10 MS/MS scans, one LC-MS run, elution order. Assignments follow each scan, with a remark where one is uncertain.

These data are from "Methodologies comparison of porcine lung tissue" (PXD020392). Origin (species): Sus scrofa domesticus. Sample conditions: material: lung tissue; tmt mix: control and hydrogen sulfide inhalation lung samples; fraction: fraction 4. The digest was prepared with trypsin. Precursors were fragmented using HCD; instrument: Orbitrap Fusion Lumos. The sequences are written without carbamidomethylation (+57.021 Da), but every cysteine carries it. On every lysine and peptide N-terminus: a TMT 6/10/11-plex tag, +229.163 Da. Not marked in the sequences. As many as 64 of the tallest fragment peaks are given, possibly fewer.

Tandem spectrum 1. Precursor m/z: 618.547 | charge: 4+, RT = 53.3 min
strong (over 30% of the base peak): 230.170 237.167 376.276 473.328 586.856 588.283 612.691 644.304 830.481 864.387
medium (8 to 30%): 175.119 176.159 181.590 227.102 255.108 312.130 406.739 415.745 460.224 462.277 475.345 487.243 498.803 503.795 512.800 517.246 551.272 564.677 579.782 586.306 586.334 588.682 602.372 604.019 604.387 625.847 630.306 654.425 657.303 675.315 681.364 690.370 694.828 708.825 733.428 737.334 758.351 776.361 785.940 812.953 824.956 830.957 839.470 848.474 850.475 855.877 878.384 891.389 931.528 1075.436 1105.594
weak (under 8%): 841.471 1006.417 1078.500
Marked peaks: 230.17 = intact tag | 237.17 = y2^2+ | 376.28 = y1 | 473.33 = y2 | 487.24 = b6^2+ | 551.27 = b7^2+ | 579.78 = b8^2+ | 644.30 = b9^2+ | 708.83 = b10^2+ | 737.33 = b11^2+ | 878.38 = b15^2+
Proposed peptide: AREEEEQGEEGGD[-18.0106]GAAGDPK
Assignment confidence: unlikely, 30%

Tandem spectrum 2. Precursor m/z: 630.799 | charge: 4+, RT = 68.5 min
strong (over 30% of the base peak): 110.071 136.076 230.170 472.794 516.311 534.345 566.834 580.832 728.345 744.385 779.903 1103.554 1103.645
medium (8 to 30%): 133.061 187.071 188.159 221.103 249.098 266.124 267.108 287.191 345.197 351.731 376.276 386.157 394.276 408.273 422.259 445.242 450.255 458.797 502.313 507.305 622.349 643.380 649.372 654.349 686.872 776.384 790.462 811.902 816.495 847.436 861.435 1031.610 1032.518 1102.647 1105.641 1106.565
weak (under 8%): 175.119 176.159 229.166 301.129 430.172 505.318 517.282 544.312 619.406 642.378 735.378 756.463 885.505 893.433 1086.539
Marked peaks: 110.07 = imm. H | 133.06 = y1 | 136.08 = imm. Y | 187.07 = y2-NH3 | 230.17 = intact tag | 345.20 = b1 | 351.73 = b2^2+ | 408.27 = b3^2+ | 430.17 = YHE internal | 472.79 = b4^2+ | 507.31 = b5-H2O^2+ | 516.31 = b5^2+ | 580.83 = b6^2+ | 654.35 = b7^2+ | 776.38 = b9^2+ | 811.90 = b10^2+ | 893.43 = b11^2+ | 1031.61 = b5
Proposed peptide: DKLESEM[+15.9949]EDAYHEHQAN
Assignment confidence: confident, 99%
Monoisotopic mass: 2519.1640 Da

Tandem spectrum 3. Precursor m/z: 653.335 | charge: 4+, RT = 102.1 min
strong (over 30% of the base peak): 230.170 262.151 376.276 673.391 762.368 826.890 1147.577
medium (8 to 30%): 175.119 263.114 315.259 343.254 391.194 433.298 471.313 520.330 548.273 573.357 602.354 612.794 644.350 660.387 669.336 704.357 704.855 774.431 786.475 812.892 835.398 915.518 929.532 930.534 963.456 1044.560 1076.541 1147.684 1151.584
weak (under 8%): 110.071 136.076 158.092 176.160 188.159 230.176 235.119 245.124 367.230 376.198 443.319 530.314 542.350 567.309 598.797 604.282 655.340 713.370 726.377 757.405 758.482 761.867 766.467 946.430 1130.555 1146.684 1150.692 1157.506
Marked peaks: 110.07 = imm. H | 230.17 = intact tag | 367.23 = b1 | 376.28 = y1 | 433.30 = y2 | 520.33 = y3 | 548.27 = b7^2+ | 567.31 = b3 | 573.36 = y4-H2O | 604.28 = b8-NH3^2+ | 612.79 = b8^2+ | 660.39 = y5 | 669.34 = b9^2+ | 704.86 = b10^2+ | 757.41 = y6-NH3 | 762.37 = b11^2+ | 774.43 = y6 | 826.89 = b12^2+
Proposed peptide: HAEQERDELADEIANS[-18.0106]ASGK
Assignment confidence: likely, 70%
Runners-up: HAEQERDELADEIANSAS[-18.0106]GK (unlikely, 10%)

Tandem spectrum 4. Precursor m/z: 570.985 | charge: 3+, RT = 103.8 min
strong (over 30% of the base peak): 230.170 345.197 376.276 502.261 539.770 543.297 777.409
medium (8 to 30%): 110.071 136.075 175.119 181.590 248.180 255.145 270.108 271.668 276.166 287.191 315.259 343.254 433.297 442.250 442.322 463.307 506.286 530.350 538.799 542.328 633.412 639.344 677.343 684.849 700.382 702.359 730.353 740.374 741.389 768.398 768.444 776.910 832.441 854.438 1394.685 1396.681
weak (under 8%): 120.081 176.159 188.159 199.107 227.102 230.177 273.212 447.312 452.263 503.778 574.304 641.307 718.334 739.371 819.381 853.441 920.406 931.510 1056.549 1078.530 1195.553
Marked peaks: 230.17 = intact tag | 315.26 = a1 | 343.25 = b1 | 376.28 = y1 | 463.31 = y2 | 506.29 = y7^2+ | 633.41 = y4 | 684.85 = y10^2+ | 700.38 = b4 | 1078.53 = b7
Proposed peptide: LNQDQLDAVSK with a sodium ion in place of a proton (+21.982 Da); the site is not settled
Assignment confidence: probable, 90%

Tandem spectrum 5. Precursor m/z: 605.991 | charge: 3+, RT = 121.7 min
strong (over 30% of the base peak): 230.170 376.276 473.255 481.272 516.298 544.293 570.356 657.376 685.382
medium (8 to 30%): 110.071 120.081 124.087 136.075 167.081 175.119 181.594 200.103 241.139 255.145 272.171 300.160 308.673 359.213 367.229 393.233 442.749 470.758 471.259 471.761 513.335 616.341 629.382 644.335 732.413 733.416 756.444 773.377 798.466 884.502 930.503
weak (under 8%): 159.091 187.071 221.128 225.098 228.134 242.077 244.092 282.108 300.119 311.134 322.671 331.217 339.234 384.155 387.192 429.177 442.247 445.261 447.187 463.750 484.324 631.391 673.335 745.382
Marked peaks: 110.07 = imm. H | 120.08 = imm. F | 136.08 = imm. Y | 175.12 = y1 | 230.17 = intact tag | 241.14 = b2^2+ | 255.15 = y2-NH3 | 272.17 = y2 | 282.11 = S[-18.0106]ET-H2O internal | 300.12 = S[-18.0106]ET internal | 322.67 = b3^2+ | 339.23 = a1 | 367.23 = b1 | 387.19 = b4^2+ | 447.19 = S[-18.0106]ETF internal | 481.27 = b2 | 484.32 = y4 | 616.34 = a3 | 631.39 = y5 | 644.34 = b3 | 745.38 = a4 | 773.38 = b4 | 930.50 = y8
Proposed peptide: HNYEIS[-18.0106]ETFLVPR
Assignment confidence: possible, 50%
Runners-up: HNYEISET[-18.0106]FLVPR (unlikely, 35%); HNYEISE[-18.0106]TFLVPR (unlikely, 10%)

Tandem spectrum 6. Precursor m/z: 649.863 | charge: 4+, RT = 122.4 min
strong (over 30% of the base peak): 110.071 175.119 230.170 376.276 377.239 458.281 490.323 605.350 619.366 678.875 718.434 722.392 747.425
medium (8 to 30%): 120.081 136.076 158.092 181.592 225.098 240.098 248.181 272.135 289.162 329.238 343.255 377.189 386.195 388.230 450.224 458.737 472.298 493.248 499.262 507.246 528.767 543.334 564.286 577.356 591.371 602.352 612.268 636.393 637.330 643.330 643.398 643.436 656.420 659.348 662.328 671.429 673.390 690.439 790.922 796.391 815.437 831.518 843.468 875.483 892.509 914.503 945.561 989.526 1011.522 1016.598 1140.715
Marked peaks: 110.07 = imm. H | 120.08 = imm. F | 158.09 = y1-NH3 | 175.12 = y1 | 230.17 = intact tag | 329.24 = b1 | 458.28 = b2 | 577.36 = a3 | 605.35 = b3 | 678.88 = y10^2+ | 690.44 = a4 | 718.43 = b4 | 722.39 = y11^2+ | 790.92 = y12^2+ | 815.44 = y7 | 831.52 = b5 | 945.56 = b6 | 1016.60 = b7
Proposed peptide: VEFLLNAHSS[-18.0106]KDEVQNAVR
Assignment confidence: possible, 60%
Runners-up: VEFLLNAHSSKD[-18.0106]EVQNAVR (unlikely, 25%)

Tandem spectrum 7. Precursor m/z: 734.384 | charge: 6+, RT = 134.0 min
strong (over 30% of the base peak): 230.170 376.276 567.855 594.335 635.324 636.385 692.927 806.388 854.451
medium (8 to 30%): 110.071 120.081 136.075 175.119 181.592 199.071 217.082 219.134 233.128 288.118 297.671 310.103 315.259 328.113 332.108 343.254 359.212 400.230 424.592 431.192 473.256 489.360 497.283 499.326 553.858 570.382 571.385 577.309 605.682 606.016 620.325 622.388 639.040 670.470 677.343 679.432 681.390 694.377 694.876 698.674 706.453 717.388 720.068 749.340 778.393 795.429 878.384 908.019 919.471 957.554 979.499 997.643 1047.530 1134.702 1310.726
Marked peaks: 110.07 = imm. H | 120.08 = imm. F | 136.08 = imm. Y | 175.12 = y1 | 199.07 = DT-H2O internal | 217.08 = DT internal | 230.17 = intact tag | 297.67 = y5^2+ | 332.11 = SED internal | 359.21 = b1 | 400.23 = y3 | 424.59 = b7^3+ | 431.19 = PGFE internal | 497.28 = y4 | 499.33 = b5^2+ | 567.86 = b6^2+ | 577.31 = y5-NH3 | 594.34 = y5 | 605.68 = b12^3+ | 606.02 = b12^3+ isotope | 636.39 = b7^2+ | 681.39 = b14^3+ | 692.93 = b8^2+ | 749.34 = y13-NH3^2+ | 854.45 = y7 | 878.38 = y15-NH3^2+ | 908.02 = b12^2+ | 957.55 = b13^2+ | 997.64 = b5 | 1134.70 = b6
Proposed peptide: EKPAIHHIPGFEVQDTSGILEESEDTDLPYPPPQR as its M+1 isotope
Assignment confidence: probable, 90%
Monoisotopic mass: 4399.2378 Da

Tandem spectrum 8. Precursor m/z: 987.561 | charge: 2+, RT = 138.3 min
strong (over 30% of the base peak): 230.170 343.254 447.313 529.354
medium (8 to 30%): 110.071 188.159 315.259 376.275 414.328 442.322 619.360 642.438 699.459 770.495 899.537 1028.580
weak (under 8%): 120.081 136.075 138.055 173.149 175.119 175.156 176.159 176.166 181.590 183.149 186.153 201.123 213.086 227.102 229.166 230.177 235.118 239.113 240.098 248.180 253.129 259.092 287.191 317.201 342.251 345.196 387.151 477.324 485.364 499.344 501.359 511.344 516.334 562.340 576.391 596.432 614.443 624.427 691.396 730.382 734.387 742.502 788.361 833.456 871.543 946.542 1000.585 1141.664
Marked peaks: 201.12 = SI internal | 230.17 = intact tag | 259.09 = EE internal | 315.26 = a1 | 343.25 = b1 | 376.28 = y1 | 387.15 = GAEE internal | 414.33 = a2 | 442.32 = b2 | 447.31 = y2 | 501.36 = a3 | 511.34 = b3-H2O | 529.35 = b3 | 562.34 = y3 | 614.44 = a4 | 619.36 = y4 | 624.43 = b4-H2O | 642.44 = b4 | 699.46 = b5 | 734.39 = y5 | 742.50 = a6 | 770.50 = b6 | 833.46 = y6 | 871.54 = a7 | 899.54 = b7 | 946.54 = y7 | 1000.59 = a8 | 1028.58 = b8 | 1141.66 = b9
Proposed peptide: LVSIGAEEIVDGN[+0.9840]AK
Assignment confidence: confident, 99%
Monoisotopic mass: 1973.1087 Da

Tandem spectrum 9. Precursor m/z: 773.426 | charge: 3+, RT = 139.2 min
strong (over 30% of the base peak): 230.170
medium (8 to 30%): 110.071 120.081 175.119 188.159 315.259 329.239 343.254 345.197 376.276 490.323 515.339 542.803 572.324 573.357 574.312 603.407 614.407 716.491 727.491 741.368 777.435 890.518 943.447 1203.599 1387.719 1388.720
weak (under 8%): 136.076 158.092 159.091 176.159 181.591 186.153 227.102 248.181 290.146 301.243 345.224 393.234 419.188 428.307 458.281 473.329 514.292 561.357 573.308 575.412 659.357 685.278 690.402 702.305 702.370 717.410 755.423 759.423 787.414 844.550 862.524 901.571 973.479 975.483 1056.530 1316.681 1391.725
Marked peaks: 110.07 = imm. H | 120.08 = imm. F | 136.08 = imm. Y | 230.17 = intact tag | 376.28 = y1 | 393.23 = b1 | 514.29 = b7^2+ | 542.80 = b8^2+ | 573.36 = y4 | 690.40 = b4 | 717.41 = y6 | 759.42 = b5-H2O | 777.44 = b5 | 862.52 = a6 | 890.52 = b6
Proposed peptide: YPSLSLHGIEGAFSGS[-18.0106]GAK
Assignment confidence: likely, 75%
Runners-up: YPSLSLHGIEGAFS[-18.0106]GSGAK (unlikely, 10%)

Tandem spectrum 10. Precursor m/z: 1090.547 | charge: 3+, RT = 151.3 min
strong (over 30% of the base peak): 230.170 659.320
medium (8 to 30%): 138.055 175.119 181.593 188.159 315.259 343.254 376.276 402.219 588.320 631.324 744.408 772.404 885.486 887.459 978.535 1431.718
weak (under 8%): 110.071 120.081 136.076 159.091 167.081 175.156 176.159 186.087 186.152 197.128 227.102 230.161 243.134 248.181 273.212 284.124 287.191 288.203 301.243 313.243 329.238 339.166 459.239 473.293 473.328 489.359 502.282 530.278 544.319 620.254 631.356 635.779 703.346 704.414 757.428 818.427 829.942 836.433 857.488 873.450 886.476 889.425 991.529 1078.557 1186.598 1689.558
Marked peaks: 120.08 = imm. F | 159.09 = imm. W | 175.12 = y1 | 230.17 = intact tag | 287.19 = b1 | 288.20 = y2 | 402.22 = b2 | 459.24 = b3 | 502.28 = a4 | 530.28 = b4 | 544.32 = y5 | 588.32 = DKD internal | 631.32 = a5 | 631.36 = y6 | 659.32 = b5 | 703.35 = DKDD internal | 744.41 = a6 | 772.40 = b6 | 829.94 = b11^2+ | 857.49 = a7 | 885.49 = b7 | 887.46 = b12^2+ | 978.54 = y9 | 1186.60 = b9 | 1431.72 = y14-CH4SO
Proposed peptide: GDGAELIWDKDDPSAM[+15.9949]DFVTSAANLR as its M+1 isotope
Assignment confidence: probable, 85%
Runners-up: GDGAELIWDKDDP[+15.9949]SAMDFVTSAANLR as its M+1 isotope (unlikely, 15%)
Monoisotopic mass: 3267.6124 Da